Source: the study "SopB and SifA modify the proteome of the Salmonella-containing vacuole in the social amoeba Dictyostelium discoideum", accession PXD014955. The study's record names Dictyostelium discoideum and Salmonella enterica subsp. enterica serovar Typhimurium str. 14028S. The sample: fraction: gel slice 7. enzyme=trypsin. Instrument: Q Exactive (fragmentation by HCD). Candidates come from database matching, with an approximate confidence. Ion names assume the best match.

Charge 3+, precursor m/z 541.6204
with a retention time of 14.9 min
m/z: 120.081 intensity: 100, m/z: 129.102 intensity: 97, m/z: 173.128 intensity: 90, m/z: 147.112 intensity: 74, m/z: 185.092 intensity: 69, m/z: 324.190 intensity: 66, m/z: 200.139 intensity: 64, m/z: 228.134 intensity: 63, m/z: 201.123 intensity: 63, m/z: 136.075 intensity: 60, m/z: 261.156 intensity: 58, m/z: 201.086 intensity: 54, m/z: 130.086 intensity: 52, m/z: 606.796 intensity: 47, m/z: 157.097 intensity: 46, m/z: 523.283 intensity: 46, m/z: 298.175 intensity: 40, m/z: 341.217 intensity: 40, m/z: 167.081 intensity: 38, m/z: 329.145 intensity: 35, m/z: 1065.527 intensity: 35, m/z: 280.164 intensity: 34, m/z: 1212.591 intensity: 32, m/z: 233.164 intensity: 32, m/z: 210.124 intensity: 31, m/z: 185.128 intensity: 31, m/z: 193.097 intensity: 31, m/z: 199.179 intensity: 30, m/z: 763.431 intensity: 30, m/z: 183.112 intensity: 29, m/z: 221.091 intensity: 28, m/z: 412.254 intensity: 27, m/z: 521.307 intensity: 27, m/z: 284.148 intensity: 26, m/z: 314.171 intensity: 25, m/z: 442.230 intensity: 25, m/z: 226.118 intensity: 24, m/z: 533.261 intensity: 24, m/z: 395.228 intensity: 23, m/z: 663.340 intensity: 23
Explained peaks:
- y1 +K, 147.112
- y2 +N, 261.156
- y4 +FI, 521.307
- y9, 1065.527
- y9^2, 533.261
- y10 +F, 1212.591
- y10^2, 606.796
- y11^2 +I, 663.340
- b2 +PS, 185.092
- b3 +I, 298.175
- y1-18, 129.102
- y1-17, 130.086
- b2-18, 167.081
- b3-18, 280.164
- a2, 157.097
- imm F, 120.081
Top candidate: PSIIFGDEDKFINK (confident)
Formula: C75H115N17O23
Mass error: +2.6 ppm
Cleavages seen: 7 of 13
Organism: Dictyostelium discoideum
Precursor neutral mass: 1621.839 Da
Stretches of unproven order: P1-S2, G6-K10, F11-I12